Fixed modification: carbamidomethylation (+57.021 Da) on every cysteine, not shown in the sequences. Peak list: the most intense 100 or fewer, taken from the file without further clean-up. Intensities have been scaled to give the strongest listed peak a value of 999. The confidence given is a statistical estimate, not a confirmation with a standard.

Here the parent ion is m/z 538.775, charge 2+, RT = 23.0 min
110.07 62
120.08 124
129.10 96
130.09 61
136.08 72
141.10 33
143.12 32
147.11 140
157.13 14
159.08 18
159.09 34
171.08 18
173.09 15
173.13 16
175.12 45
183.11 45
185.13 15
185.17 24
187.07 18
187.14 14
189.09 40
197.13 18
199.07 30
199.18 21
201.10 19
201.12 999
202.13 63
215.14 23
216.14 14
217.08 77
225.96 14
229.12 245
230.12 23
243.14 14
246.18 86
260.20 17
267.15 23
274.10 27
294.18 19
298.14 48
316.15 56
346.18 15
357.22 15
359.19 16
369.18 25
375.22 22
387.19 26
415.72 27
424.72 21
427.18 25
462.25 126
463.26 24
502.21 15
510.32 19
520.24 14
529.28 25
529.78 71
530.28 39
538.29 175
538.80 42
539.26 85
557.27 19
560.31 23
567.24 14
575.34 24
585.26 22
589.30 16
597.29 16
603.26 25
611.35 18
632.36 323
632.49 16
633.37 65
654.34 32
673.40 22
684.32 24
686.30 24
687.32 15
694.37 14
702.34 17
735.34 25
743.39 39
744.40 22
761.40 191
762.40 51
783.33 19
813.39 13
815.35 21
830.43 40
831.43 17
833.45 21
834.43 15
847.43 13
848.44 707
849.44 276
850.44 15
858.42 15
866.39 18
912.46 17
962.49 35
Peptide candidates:
#1 DLSEGISEVK [99%]
Chemical formula: C45H77N11O19
Share of listed intensity explained: 69%
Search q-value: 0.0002
Order not shown by the fragments: D1-L2
Peaks accounted for:
m/z 147.11: y1+
m/z 246.18: y2+
m/z 375.22: y3+
m/z 462.25: y4+
m/z 575.34: y5+
m/z 632.36: y6+
m/z 761.40: y7+
m/z 848.44: y8+
m/z 424.72: y8++
m/z 229.12: b2+
m/z 316.15: b3+
m/z 502.21: b5+
m/z 702.34: b7+
m/z 129.10: y1-H2O+
m/z 130.09: y1-NH3+
m/z 357.22: y3-H2O+
m/z 743.39: y7-H2O+
m/z 415.72: y8-H2O++
m/z 298.14: b3-H2O+
m/z 427.18: b4-H2O+
m/z 597.29: b6-H2O+
m/z 684.32: b7-H2O+
m/z 201.12: a2+
m/z 159.08: internal-EG-CO
m/z 187.07: internal-EG
m/z 189.09: internal-SE-CO
m/z 199.07: internal-SE-H2O
m/z 217.08: internal-SE
m/z 274.10: internal-SEG
m/z 387.19: internal-LSEG
m/z 202.13: a2+ M+1
m/z 230.12: b2+ M+1
m/z 463.26: y4+ M+1
m/z 633.37: y6+ M+1
m/z 744.40: y7-H2O+ M+1
m/z 762.40: y7+ M+1
m/z 849.44: y8+ M+1
m/z 850.44: y8+ M+2

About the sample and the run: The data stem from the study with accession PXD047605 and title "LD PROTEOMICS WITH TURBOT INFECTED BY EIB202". Sample organism: Scophthalmus maximus. The sample: material: liver lipid droplets; time: 48 hours post-injection; treatment: PBS injection (control). Digestion: trypsin. Peptides were fragmented with HCD and the spectra were recorded on Q Exactive HF.